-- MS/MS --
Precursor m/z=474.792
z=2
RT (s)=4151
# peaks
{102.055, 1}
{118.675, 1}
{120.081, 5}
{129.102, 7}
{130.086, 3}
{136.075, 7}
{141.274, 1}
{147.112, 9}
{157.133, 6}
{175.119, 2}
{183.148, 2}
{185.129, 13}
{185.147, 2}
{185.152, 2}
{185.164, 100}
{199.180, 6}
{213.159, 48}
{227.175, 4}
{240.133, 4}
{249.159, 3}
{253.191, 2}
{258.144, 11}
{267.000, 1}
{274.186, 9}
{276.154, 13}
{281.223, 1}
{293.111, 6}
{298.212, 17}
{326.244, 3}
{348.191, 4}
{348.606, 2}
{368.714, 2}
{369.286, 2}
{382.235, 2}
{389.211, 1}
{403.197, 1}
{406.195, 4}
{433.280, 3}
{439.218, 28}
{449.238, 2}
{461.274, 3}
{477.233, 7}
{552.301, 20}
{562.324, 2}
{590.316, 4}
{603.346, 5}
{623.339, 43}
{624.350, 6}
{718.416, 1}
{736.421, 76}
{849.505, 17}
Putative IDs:
1. VLIALYEK (confident, 99%)
Formula: C46H77N9O12
Monoisotopic mass: 947.5692 Da
Explained intensity: 87%
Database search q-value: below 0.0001
Source protein: glutathione transferase (AXG93_2035s1010, A0A176VP78)
Residues: 17-24
Taxon: Marchantia polymorpha
Matched peaks:
a2	185.164
y6	736.421
b2	213.159
y5	623.339
y3	439.218
y4	552.301
y7	849.505
internal-LIA	298.212
internal-IA	185.129
y2	276.154
y2-H2O	258.144
y1	147.112
immonium Y	136.075
y1-H2O	129.102
internal-ALYE	477.233
internal-LI-CO	199.180
internal-IA-CO	157.133
internal-YE	293.111
internal-ALY	348.191
internal-LYE	406.195
internal-LI	227.175
b3	326.244
internal-IALY	461.274
y1-NH3	130.086
y6++	368.714
immonium E	102.055
y6-H2O	718.416

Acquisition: The sample comes from Marchantia polymorpha. The sample: run type: fraction series; material: thallus with rhizoids; pooled conditions: Tak-1, Tak-2, Mpfer-1, Mpmri-1; extract: strong cation exchange fractionation; fraction: SCX fraction 8. For digestion, trypsin was used. For these measurements the instrument was Q Exactive Plus and fragmentation was done by HCD.